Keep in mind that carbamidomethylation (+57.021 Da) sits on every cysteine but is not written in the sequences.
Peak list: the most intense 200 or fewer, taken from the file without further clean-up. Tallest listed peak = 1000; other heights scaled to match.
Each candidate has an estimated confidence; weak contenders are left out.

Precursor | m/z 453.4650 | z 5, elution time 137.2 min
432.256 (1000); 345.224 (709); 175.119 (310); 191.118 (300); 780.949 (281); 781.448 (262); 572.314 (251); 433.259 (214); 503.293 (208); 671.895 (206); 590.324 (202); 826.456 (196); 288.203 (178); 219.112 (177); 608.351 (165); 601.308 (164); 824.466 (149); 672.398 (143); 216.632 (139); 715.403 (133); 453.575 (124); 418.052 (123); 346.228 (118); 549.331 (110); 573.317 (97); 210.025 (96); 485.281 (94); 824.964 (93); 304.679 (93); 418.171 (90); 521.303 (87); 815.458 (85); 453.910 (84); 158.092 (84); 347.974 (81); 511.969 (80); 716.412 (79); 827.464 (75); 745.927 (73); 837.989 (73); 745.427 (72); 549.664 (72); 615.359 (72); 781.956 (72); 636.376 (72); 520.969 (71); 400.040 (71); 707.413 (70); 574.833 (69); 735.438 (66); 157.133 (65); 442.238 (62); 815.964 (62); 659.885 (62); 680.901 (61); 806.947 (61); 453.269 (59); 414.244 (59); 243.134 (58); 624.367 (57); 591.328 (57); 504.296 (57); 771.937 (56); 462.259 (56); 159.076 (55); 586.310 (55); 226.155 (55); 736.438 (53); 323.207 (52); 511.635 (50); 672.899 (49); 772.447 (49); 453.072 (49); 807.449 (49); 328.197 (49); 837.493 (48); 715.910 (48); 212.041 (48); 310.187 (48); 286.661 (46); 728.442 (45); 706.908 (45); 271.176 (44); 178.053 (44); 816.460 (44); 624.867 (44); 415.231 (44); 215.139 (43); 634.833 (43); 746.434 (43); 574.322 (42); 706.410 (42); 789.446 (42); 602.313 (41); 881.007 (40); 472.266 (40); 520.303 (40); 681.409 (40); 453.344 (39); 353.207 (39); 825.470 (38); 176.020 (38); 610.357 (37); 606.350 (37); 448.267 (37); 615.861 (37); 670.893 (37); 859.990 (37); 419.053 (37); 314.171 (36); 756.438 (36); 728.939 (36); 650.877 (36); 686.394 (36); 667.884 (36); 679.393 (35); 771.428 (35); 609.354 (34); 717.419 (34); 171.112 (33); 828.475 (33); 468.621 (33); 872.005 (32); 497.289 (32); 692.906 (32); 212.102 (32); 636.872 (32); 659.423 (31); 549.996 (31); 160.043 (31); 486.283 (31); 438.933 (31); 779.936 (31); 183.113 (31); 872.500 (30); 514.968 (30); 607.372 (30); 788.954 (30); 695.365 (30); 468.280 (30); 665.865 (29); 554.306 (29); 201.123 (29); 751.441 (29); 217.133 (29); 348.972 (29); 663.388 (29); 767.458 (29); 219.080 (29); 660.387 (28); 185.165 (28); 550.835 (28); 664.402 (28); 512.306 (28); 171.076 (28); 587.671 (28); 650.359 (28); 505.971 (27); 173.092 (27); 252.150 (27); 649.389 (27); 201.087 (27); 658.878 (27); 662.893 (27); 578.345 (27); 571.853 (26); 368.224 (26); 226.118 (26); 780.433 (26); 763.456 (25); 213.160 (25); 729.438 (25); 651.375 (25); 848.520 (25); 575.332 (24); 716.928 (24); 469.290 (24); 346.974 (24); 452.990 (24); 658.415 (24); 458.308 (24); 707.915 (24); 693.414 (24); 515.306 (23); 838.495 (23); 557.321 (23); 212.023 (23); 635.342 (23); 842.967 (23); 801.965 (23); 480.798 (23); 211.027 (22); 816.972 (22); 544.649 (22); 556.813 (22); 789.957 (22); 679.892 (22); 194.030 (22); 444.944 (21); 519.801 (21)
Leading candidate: FAPREPKPPKVLEALSASGLR (confidence 99%)
Mods: none | Share of listed intensity explained: 58% | Bonds covered: 16 of 20 | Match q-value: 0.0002 | Precursor neutral mass: 2262.289 Da | Order taken from the database: F1-A2, P3-R4, P6-K7, P9-K10
Peak identities: y1-NH3+ = 158.09, internal-SA = 159.08, internal-GL = 171.11, internal-EA-CO = 173.09, y1+ = 175.12, internal-LS-H2O = 183.11, internal-VL-CO = 185.17, a2+ = 191.12, internal-EA = 201.09, internal-LS = 201.12, internal-VL = 213.16, internal-LE-CO = 215.14, y4++ = 216.63, y4++ isotope = 217.13, b2+ = 219.11, internal-PK = 226.16, internal-LE = 243.13, y5++ = 252.15, y2-NH3+ = 271.18, y6-H2O++ = 286.66, y2+ = 288.20, internal-LEA = 314.17, internal-PKP = 323.21, y3-NH3+ = 328.20, y3+ = 345.22, y3+ isotope = 346.23, y4-H2O+ = 414.24, y4-NH3+ = 415.23, y4+ = 432.26, y4+ isotope = 433.26, b8++ = 462.26, b4+ = 472.27, y5-H2O+ = 485.28, y5-H2O+ isotope = 486.28, b13+++ = 497.29, y5+ = 503.29, y5+ isotope = 504.30, b14+++ = 520.97, b14+++ isotope = 521.30, y6-H2O+ = 572.31, a5+ = 573.32, a5+ isotope = 574.32, b10++ = 574.83, b10++ isotope = 575.33, b16+++ = 587.67, y6+ = 590.32, y6+ isotope = 591.33, b5+ = 601.31, b5+ isotope = 602.31, internal-PREPK = 608.35, internal-PREPK isotope = 609.35, b11-H2O++ = 615.36, b11-H2O++ isotope = 615.86, b11++ = 624.37, b11++ isotope = 624.87, internal-PPKVLE = 664.40, y13++ = 670.89, b12++ = 680.90, b12++ isotope = 681.41, b13++ = 745.43, b13++ isotope = 745.93, b13++ 2nd isotope = 746.43, y8-H2O+ = 756.44, b14-H2O++ = 771.94, b14++ = 780.95, b14++ isotope = 781.45, b14++ 2nd isotope = 781.96, b7+ = 826.46, b7+ isotope = 827.46, b15++ = 837.49, b15++ isotope = 837.99, b15++ 2nd isotope = 838.50, b16-H2O++ = 872.01, b16-H2O++ isotope = 872.50, b16++ = 881.01

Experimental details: Proteins were cut into peptides with trypsin. Analysis was carried out on Q Exactive.